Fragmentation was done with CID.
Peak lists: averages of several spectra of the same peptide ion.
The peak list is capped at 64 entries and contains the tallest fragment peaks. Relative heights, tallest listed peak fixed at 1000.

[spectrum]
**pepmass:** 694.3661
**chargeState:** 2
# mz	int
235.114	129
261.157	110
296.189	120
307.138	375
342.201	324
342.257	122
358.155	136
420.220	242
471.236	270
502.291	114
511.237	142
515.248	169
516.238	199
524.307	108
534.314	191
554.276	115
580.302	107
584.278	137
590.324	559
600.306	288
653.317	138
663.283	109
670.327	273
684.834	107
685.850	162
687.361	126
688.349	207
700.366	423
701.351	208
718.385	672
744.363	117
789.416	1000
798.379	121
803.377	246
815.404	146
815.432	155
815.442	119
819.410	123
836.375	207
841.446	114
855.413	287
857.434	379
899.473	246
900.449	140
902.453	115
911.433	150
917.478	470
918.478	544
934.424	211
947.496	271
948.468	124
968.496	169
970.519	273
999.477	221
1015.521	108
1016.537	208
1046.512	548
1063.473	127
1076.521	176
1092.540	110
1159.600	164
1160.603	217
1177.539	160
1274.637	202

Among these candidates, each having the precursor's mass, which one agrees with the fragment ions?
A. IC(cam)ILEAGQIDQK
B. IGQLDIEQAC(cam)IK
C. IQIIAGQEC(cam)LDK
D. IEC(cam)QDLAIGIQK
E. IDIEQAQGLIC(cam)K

Option E: IDIEQAQGLIC(cam)K. The number of matched b and y ions is 3 for A, 3 for B, 1 for C, 1 for D and 16 for E.

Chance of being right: 99%
Assignments:
m/z 307.138: y2
m/z 420.220: y3
m/z 590.324: y5
m/z 718.385: y6
m/z 789.416: y7
m/z 917.478: y8
m/z 1046.512: y9
m/z 1159.600: y10
m/z 580.302: y10^2+
m/z 1274.637: y11
m/z 342.201: b3
m/z 471.236: b4
m/z 670.327: b6
m/z 798.379: b7
m/z 855.413: b8
m/z 968.496: b9
m/z 701.351: y6-17
m/z 900.449: y8-17
m/z 515.248: y9-17^2+
m/z 653.317: b6-17
m/z 685.850: prec-17^2+
m/z 358.155: internal DIE
m/z 918.478: y8 isotope
m/z 1160.603: y10 isotope